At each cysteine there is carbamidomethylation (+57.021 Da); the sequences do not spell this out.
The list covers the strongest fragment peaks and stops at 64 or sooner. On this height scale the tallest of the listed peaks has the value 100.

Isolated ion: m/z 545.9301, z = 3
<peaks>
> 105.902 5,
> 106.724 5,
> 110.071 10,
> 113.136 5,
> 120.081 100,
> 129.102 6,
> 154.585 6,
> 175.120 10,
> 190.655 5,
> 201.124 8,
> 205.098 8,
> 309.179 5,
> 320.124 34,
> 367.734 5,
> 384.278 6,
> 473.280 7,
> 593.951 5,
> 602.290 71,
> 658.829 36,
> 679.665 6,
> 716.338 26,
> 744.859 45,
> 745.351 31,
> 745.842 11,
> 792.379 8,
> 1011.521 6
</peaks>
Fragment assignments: 175.120 = y1 | 602.290 = y10^2 | 658.829 = y11^2 | 716.338 = y12^2 | 744.859 = y13^2 | 205.098 = b2 | 320.124 = b3 | 120.081 = immonium F
Sequence: FGDIGVENTEENRR
P(correct): 0.90
Formula: C67H106N22O26
Precursor error: +2.2 ppm
Bonds covered: 5 of 13
Precursor neutral mass: 1634.768 Da

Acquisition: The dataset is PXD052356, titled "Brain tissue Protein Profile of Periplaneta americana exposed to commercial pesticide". This sample is of Periplaneta americana origin. Experimental condition: material: brain tissue; treatment: commercial pesticide (Laxman Rekha). Peptides were produced with trypsin as the protease. Mass spectrometer Q Exactive, fragmentation HCD.